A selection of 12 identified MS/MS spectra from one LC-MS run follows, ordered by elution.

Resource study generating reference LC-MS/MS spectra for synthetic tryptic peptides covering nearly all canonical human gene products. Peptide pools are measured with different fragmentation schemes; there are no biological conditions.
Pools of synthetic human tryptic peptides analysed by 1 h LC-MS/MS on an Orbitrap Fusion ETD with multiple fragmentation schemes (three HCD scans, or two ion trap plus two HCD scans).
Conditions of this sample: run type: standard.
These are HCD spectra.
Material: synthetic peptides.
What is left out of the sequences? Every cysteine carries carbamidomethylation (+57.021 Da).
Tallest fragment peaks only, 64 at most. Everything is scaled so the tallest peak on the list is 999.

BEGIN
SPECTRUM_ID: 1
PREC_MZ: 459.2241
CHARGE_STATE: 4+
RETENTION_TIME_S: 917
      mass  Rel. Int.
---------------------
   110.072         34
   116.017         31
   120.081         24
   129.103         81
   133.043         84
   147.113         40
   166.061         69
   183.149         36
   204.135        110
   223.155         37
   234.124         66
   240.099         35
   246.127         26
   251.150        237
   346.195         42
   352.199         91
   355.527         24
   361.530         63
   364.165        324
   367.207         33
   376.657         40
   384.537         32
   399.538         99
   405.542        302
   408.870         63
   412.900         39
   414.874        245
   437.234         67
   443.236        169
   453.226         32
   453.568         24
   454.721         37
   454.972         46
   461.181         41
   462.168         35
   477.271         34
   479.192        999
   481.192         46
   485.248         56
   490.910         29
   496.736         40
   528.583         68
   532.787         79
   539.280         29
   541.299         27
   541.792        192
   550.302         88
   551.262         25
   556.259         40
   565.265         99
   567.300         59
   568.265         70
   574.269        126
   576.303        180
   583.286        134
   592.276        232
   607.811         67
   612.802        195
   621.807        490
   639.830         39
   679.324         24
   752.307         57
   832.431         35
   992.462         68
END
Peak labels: 147.113 (y1 +K), 204.135 (y2 +G), 364.165 (y3 +C), 479.192 (y4 +D), 240.099 (y4++), 592.276 (y5 +I), 752.307 (y6 +C), 376.657 (y6++), 528.583 (y13+++), 574.269 (y14+++ +H), 251.150 (b2 +IH), 352.199 (b3 +T), 477.271 (b8++), 541.792 (b9++ +E), 361.530 (b9+++), 621.807 (b10++ +C), 414.874 (b10+++), 490.910 (b12+++ +ID), 129.103 (y1-H2O), 461.181 (y4-H2O), 462.168 (y4-NH3), 532.787 (b9-H2O++), 612.802 (b10-H2O++), 223.155 (a2), 454.721 (precursor-H2O++++), 454.972 (precursor-NH3++++), 110.072 (H immonium), 133.043 (C(cam) immonium)
Putative peptide: IHTGKRPYECIDCGK
Confidence in the match: 99%
Mass error: +0.6 ppm
Observed mass: 1832.867 Da
Residues whose order the peaks leave open: G4-Y8

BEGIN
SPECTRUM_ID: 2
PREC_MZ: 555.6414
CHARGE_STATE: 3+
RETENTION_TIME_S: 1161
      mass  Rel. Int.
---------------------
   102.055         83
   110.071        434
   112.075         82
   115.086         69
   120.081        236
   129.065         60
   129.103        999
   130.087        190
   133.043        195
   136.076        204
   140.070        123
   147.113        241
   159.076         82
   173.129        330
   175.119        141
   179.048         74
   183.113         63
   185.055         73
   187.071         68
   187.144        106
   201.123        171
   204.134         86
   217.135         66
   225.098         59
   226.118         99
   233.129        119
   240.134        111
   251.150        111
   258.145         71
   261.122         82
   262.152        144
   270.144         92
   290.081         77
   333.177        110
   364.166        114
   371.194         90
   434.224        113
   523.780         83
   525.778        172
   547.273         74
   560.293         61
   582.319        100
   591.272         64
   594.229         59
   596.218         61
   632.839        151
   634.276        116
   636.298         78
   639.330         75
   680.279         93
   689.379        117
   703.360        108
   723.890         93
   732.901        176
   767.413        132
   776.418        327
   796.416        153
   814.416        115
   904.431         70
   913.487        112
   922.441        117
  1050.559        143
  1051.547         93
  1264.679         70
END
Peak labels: 147.113 (y1 +K), 333.177 (y3 +GE), 434.224 (y4 +T), 814.416 (y7 +RSH), 913.487 (y8 +V), 525.778 (y9++ +H), 582.319 (y10++ +L), 1264.679 (y11 +T), 632.839 (y11++), 689.379 (y12++ +L), 732.901 (y13++ +S), 776.418 (y14++ +S), 201.123 (b2 +IS), 129.103 (y1-H2O), 130.087 (y1-NH3), 258.145 (y2-H2O), 796.416 (y7-H2O), 723.890 (y13-H2O++), 767.413 (y14-H2O++), 183.113 (b2-H2O), 270.144 (b3-H2O), 173.129 (a2), 159.076 (int(TG)), 187.071 (int(GE)), 225.098 (int(SH)), 251.150 (int(LH)), 102.055 (E immonium), 110.071 (H immonium)
Putative peptide: ISSLTLHVRSHTGEK
Confidence in the match: 99%
Mass error: +1.1 ppm
Observed mass: 1663.902 Da
Residues whose order the peaks leave open: R9-H11, G13-E14

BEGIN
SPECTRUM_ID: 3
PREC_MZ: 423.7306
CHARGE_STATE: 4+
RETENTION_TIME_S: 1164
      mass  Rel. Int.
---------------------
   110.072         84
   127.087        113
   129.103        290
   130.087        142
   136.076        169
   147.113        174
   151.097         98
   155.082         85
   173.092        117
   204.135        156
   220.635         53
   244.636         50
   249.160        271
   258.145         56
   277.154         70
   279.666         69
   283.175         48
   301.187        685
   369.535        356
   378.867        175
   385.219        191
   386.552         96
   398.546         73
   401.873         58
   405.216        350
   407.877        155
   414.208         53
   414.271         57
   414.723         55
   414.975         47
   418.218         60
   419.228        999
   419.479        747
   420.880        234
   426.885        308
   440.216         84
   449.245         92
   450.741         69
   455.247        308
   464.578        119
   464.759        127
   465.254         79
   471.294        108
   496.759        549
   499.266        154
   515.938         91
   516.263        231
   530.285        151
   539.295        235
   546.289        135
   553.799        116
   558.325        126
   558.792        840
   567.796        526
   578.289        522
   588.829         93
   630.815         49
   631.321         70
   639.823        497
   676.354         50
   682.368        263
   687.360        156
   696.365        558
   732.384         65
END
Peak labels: 147.113 (y1 +K), 204.135 (y2 +G), 301.187 (y3 +P), 151.097 (y3++), 414.271 (y4 +L), 471.294 (y5 +G), 558.325 (y6 +S), 279.666 (y6++), 539.295 (y10++), 588.829 (y11++ +V), 385.219 (b3 +LRD), 516.263 (b4 +M), 450.741 (b7++ +VER), 499.266 (b8++ +P), 567.796 (b9++ +H), 378.867 (b9+++), 407.877 (b10+++ +S), 639.823 (b11++ +G), 426.885 (b11+++), 696.365 (b12++ +L), 464.578 (b12+++), 515.938 (b14+++ +PG), 129.103 (y1-H2O), 130.087 (y1-NH3), 283.175 (y3-H2O), 530.285 (y10-H2O++), 127.087 (b2-NH3++), 558.792 (b9-H2O++), 630.815 (b11-H2O++), 687.360 (b12-H2O++), 419.228 (precursor-H2O++++), 419.479 (precursor-NH3++++), 155.082 (int(PG)), 258.145 (int(SGL)), 110.072 (H immonium), 631.321 (b11-H2O++ isotope)
Putative peptide: LRDMVERPHSGLPGK
Confidence in the match: 99%
Mass error: -0.2 ppm
Observed mass: 1690.893 Da
Residues whose order the peaks leave open: L1-D3, E6-R7

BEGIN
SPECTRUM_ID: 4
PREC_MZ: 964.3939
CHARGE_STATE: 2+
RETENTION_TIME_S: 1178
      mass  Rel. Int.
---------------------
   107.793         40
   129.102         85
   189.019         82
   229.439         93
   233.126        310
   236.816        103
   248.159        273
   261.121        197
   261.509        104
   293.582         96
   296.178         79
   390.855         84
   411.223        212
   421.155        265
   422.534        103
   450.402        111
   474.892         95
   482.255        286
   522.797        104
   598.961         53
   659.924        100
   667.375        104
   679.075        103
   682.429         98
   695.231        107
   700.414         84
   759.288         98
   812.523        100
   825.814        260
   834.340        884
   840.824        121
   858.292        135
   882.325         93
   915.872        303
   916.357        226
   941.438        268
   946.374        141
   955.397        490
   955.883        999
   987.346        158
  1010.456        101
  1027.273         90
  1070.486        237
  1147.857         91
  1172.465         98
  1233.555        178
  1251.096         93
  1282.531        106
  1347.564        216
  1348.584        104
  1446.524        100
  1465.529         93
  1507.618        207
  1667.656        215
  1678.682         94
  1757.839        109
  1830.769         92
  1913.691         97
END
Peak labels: 248.159 (y2 +TK), 411.223 (y3 +Y), 482.255 (y4 +A), 667.375 (y6 +GK), 941.438 (y8 +NC), 1070.486 (y9 +E), 1233.555 (y10 +Y), 1507.618 (y12 +CN), 1667.656 (y13 +C), 834.340 (y13++), 915.872 (y14++ +Y), 261.121 (b2 +PY), 421.155 (b3 +C), 695.231 (b5 +CN), 858.292 (b6 +Y), 987.346 (b7 +E), 1446.524 (b11), 759.288 (b12++ +A), 840.824 (b13++ +Y), 129.102 (y1-H2O), 825.814 (y13-NH3++), 882.325 (b14-H2O++), 233.126 (a2), 955.397 (precursor-H2O++), 955.883 (precursor-NH3++)
Putative peptide: PYCCNYENCGKAYTK
Confidence in the match: 99%
Mass error: +1.7 ppm
Observed mass: 1926.773 Da
Residues whose order the peaks leave open: C4-N5, N8-C9, G10-K11, T14-K15

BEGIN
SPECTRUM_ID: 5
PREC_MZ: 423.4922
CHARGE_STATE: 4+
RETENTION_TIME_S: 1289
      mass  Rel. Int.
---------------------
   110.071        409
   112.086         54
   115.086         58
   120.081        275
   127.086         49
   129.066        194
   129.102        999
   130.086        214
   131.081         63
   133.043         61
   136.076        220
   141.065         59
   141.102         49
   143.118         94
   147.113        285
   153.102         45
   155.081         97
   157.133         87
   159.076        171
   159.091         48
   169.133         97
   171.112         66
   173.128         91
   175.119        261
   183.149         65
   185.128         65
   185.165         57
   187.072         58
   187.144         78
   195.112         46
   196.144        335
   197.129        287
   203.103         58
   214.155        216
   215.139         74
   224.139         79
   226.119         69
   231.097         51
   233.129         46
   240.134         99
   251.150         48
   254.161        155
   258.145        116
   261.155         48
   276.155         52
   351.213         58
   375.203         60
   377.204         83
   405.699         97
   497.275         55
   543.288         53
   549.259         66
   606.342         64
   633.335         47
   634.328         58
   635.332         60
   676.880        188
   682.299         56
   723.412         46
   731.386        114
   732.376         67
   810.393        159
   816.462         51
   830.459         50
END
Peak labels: 147.113 (y1 +K), 276.155 (y2 +E), 377.204 (y3 +T), 606.342 (y5 +TK), 676.880 (y12++), 129.102 (y1-H2O), 130.086 (y1-NH3), 258.145 (y2-H2O), 351.213 (y6-H2O++), 224.139 (b2-H2O), 214.155 (a2), 112.086 (R-NH3 immonium)
Putative peptide: QIPPRPPEGLTKTEK
Confidence in the match: 90%
Mass error: -1.0 ppm
Observed mass: 1689.940 Da
Residues whose order the peaks leave open: Q1-P3, P4-L10, T11-K12

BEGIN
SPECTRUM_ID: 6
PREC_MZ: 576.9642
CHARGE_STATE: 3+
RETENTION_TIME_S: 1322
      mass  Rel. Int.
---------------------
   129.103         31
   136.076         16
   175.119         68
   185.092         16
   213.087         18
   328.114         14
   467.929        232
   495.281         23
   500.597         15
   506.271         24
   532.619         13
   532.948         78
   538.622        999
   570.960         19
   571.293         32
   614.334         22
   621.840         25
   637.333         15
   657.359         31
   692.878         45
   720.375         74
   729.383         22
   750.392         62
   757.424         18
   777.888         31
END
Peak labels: 175.119 (y1 +R), 637.333 (y5), 495.281 (y8++ +PVR), 467.929 (y12+++), 506.271 (y13+++ +D), 538.622 (y14+++ +P), 213.087 (b2 +DP), 328.114 (b3 +D), 720.375 (b13++), 777.888 (b14++ +D), 621.840 (y10-NH3++), 657.359 (y11-NH3++), 692.878 (y12-NH3++), 750.392 (y13-NH3++), 185.092 (a2), 570.960 (precursor-H2O+++), 571.293 (precursor-NH3+++), 136.076 (Y immonium)
Putative peptide: DPDAANRPVRYAIDR
Confidence in the match: 90%
Mass error: +0.3 ppm
Observed mass: 1727.871 Da
Residues whose order the peaks leave open: A4-R7, P8-R10, Y11-I13

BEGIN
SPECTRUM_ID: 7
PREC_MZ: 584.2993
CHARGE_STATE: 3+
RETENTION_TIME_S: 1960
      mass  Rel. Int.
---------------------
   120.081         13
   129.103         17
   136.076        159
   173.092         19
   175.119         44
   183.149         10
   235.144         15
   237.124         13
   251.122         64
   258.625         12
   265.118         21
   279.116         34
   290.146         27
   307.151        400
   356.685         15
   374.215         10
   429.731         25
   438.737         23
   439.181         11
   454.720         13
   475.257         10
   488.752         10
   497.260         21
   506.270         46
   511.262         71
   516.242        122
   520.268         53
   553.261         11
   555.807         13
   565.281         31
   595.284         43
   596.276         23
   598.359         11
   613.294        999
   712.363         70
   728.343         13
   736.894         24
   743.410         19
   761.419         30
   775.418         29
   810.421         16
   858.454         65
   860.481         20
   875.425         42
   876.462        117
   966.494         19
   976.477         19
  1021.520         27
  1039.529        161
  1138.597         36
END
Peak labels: 175.119 (y1 +R), 290.146 (y2 +D), 516.242 (y4 +PE), 258.625 (y4++), 613.294 (y5 +P), 307.151 (y5++), 712.363 (y6 +V), 356.685 (y6++), 875.425 (y7 +Y), 976.477 (y8 +T), 736.894 (y13++), 810.421 (y14++ +F), 279.116 (b2 +MF), 565.281 (b5 +SKA), 775.418 (b7 +PI), 876.462 (b8 +T), 438.737 (b8++), 1039.529 (b9 +Y), 520.268 (b9++), 1138.597 (b10 +V), 595.284 (y5-H2O), 858.454 (b8-H2O), 429.731 (b8-H2O++), 1021.520 (b9-H2O), 511.262 (b9-H2O++), 251.122 (a2), 237.124 (int(TY-CO)), 265.118 (int(TY)), 439.181 (int(PPED)), 475.257 (int(PITY)), 120.081 (F immonium), 136.076 (Y immonium)
Putative peptide: MFSKAPITYVPPEDR
Confidence in the match: 99%
Mass error: +0.0 ppm
Observed mass: 1749.876 Da
Residues whose order the peaks leave open: S3-A5, P6-I7, P12-E13

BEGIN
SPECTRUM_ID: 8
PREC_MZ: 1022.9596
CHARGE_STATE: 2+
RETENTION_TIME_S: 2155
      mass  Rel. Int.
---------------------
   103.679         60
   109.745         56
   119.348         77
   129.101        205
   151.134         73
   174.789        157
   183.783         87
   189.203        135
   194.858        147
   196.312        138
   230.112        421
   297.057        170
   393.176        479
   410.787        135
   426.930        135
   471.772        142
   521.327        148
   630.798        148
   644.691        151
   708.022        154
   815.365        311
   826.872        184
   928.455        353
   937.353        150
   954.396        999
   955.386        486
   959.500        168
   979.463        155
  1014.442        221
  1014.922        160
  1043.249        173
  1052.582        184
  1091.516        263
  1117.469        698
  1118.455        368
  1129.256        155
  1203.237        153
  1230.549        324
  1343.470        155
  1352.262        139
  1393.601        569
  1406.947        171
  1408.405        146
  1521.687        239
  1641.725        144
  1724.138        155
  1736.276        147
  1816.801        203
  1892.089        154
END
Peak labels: 954.396 (y7), 1117.469 (y8 +Y), 1230.549 (y9 +L), 1393.601 (y10 +Y), 1521.687 (y11 +K), 826.872 (y12++ +M), 230.112 (b2 +TQ), 393.176 (b3 +Y), 815.365 (b6 +MKY), 928.455 (b7 +L), 1091.516 (b8 +Y), 937.353 (y7-NH3), 1014.442 (precursor-NH3++)
Putative peptide: TQYMKYLYPYECETR
Confidence in the match: 99%
Mass error: -1.2 ppm
Observed mass: 2043.905 Da
Residues whose order the peaks leave open: T1-Q2, P9-R15

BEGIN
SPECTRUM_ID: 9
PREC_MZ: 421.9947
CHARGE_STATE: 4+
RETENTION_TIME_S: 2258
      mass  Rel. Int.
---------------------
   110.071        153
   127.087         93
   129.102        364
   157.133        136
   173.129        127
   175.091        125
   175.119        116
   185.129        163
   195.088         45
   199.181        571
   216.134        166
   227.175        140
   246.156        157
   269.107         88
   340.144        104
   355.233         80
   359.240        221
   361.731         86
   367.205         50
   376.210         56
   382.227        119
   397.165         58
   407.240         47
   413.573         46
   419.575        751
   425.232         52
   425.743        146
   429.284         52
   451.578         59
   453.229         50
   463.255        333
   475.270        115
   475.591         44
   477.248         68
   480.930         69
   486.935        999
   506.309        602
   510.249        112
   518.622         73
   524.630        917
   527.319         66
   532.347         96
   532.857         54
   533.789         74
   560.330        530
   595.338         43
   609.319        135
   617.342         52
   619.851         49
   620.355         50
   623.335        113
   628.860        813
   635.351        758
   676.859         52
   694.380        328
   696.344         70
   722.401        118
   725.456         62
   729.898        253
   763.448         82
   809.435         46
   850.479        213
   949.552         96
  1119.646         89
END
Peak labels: 175.119 (y1 +R), 246.156 (y2 +A), 359.240 (y3 +L), 506.309 (y4 +F), 635.351 (y5 +E), 763.448 (y6 +K), 382.227 (y6++), 850.479 (y7 +S), 425.743 (y7++), 949.552 (y8 +V), 1119.646 (y10 +GL), 560.330 (y10++), 628.860 (y11++ +H), 419.575 (y11+++), 694.380 (y12++ +M), 463.255 (y12+++), 729.898 (y13++ +A), 486.935 (y13+++), 524.630 (y14+++ +L), 227.175 (b2 +IL), 623.335 (b6), 617.342 (y5-H2O), 619.851 (y11-H2O++), 199.181 (a2), 595.338 (a6), 157.133 (int(LA-CO)), 185.129 (int(LA)), 195.088 (int(HG)), 216.134 (int(SK)), 269.107 (int(MH)), 340.144 (int(AMH)), 397.165 (int(AMHG)), 407.240 (int(HGLV)), 453.229 (int(LAMH)), 110.071 (H immonium), 620.355 (y11-H2O++ isotope)
Putative peptide: ILAMHGLVSKEFLAR
Confidence in the match: 99%
Mass error: +0.2 ppm
Observed mass: 1683.950 Da
Residues whose order the peaks leave open: none

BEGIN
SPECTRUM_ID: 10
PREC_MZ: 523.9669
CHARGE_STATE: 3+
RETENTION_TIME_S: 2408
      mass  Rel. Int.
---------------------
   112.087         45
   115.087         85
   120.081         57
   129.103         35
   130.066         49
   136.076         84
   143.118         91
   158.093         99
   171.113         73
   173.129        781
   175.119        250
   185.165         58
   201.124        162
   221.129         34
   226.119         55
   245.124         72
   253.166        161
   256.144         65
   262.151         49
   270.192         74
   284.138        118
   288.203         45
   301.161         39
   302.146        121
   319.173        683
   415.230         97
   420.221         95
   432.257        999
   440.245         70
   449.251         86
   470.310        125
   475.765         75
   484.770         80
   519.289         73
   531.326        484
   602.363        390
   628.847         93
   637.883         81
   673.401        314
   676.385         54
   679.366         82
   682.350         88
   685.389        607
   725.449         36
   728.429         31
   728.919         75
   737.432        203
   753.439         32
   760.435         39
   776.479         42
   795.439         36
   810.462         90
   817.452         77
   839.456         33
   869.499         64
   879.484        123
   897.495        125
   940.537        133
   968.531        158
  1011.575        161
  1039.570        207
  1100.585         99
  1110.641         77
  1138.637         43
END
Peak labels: 175.119 (y1 +R), 262.151 (y2 +S), 319.173 (y3 +G), 432.257 (y4 +L), 531.326 (y5 +V), 602.363 (y6 +A), 673.401 (y7 +A), 760.435 (y8 +S), 817.452 (y9 +G), 1100.585 (y11 +PW), 628.847 (y12++ +R), 685.389 (y13++ +L), 201.124 (b2 +SL), 470.310 (b4 +LR), 753.439 (b6 +PW), 810.462 (b7 +G), 897.495 (b8 +S), 449.251 (b8++), 968.531 (b9 +A), 484.770 (b9++), 1039.570 (b10 +A), 1138.637 (b11 +V), 158.093 (y1-NH3), 245.124 (y2-NH3), 301.161 (y3-H2O), 302.146 (y3-NH3), 415.230 (y4-NH3), 676.385 (y13-H2O++), 879.484 (b8-H2O), 440.245 (b8-H2O++), 475.765 (b9-H2O++), 173.129 (a2), 725.449 (a6), 869.499 (a8), 940.537 (a9), 1011.575 (a10), 1110.641 (a11), 143.118 (int(AV-CO)), 171.113 (int(AV)), 256.144 (int(PW-CO)), 270.192 (int(LR)), 284.138 (int(PW)), 112.087 (R-NH3 immonium)
Putative peptide: SLLRPWGSAAVLGSR
Confidence in the match: 99%
Mass error: +0.1 ppm
Observed mass: 1568.879 Da
Residues whose order the peaks leave open: S1-L2, P5-W6

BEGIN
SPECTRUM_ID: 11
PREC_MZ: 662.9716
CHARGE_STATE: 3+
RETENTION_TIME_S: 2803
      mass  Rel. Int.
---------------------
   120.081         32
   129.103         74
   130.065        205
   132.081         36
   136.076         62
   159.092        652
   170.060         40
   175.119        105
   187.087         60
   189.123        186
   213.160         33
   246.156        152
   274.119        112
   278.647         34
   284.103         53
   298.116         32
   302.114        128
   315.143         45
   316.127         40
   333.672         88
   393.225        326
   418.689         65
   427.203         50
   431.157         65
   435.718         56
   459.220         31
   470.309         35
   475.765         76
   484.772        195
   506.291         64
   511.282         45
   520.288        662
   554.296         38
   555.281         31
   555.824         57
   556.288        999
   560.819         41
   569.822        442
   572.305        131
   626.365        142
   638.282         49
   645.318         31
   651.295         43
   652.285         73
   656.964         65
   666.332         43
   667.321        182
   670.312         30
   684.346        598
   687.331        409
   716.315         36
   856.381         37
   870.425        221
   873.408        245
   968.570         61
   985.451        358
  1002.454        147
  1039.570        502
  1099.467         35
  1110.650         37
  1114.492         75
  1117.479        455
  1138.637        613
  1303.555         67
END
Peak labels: 175.119 (y1 +R), 246.156 (y2 +A), 393.225 (y3 +F), 556.288 (y4 +Y), 278.647 (y4++), 684.346 (y5 +Q), 870.425 (y6 +W), 435.718 (y6++), 985.451 (y7 +D), 1114.492 (y8 +E), 459.220 (b4), 572.305 (b5 +L), 687.331 (b6 +D), 873.408 (b7 +W), 1002.454 (b8 +E), 1117.479 (b9 +D), 1303.555 (b10 +W), 652.285 (b10++), 716.315 (b11++ +Q), 667.321 (y5-NH3), 427.203 (y6-NH3++), 554.296 (b5-H2O), 555.281 (b5-NH3), 856.381 (b7-NH3), 1099.467 (b9-H2O), 656.964 (precursor-H2O+++), 274.119 (int(DW-CO)), 302.114 (int(DW)), 315.143 (int(WQ)), 316.127 (int(WE)), 431.157 (int(DWE)), 120.081 (F immonium), 136.076 (Y immonium), 159.092 (W immonium)
Putative peptide: KENSLDWEDWQYFAR
Confidence in the match: 99%
Mass error: +1.1 ppm
Observed mass: 1985.893 Da
Residues whose order the peaks leave open: K1-S4

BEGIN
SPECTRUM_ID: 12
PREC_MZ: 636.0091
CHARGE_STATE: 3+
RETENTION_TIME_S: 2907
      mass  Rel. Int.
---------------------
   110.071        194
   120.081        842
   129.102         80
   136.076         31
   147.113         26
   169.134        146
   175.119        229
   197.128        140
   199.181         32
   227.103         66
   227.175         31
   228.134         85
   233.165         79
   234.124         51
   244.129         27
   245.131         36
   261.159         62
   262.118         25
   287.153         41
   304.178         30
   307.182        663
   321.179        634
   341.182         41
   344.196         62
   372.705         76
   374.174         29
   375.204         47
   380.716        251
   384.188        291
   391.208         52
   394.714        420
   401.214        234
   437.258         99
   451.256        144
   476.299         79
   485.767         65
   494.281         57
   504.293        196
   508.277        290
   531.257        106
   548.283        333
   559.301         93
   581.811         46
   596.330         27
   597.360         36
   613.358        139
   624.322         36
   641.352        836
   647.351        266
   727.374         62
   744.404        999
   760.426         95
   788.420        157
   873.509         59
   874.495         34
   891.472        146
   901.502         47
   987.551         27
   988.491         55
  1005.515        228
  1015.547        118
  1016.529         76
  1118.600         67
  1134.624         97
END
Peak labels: 175.119 (y1 +R), 401.214 (y3 +PE), 548.283 (y4 +F), 647.351 (y5 +V), 744.404 (y6 +P), 372.705 (y6++), 891.472 (y7 +F), 1005.515 (y8 +N), 1118.600 (y9 +L), 304.178 (b2 +FR), 391.208 (b3 +S), 504.293 (b4 +L), 641.352 (b5 +H), 321.179 (b5++), 788.420 (b6 +F), 394.714 (b6++), 901.502 (b7 +L), 451.256 (b7++), 1015.547 (b8 +N), 508.277 (b8++), 581.811 (b9++ +F), 384.188 (y3-NH3), 531.257 (y4-NH3), 727.374 (y6-NH3), 988.491 (y8-NH3), 287.153 (b2-NH3), 624.322 (b5-NH3), 476.299 (a4), 613.358 (a5), 760.426 (a6), 873.509 (a7), 987.551 (a8), 169.134 (int(PV-CO)), 197.128 (int(PV)), 227.103 (int(PE)), 228.134 (int(LN)), 233.165 (int(FL-CO)), 234.124 (int(NF-CO)), 245.131 (int(FP)), 261.159 (int(FL)), 262.118 (int(NF)), 344.196 (int(FPV)), 374.174 (int(FPE)), 375.204 (int(FLN)), 494.281 (int(RSLH)), 110.071 (H immonium), 120.081 (F immonium)
Putative peptide: FRSLHFLNFPVFPER
Confidence in the match: 99%
Mass error: +0.3 ppm
Observed mass: 1905.005 Da
Residues whose order the peaks leave open: F1-R2, P13-E14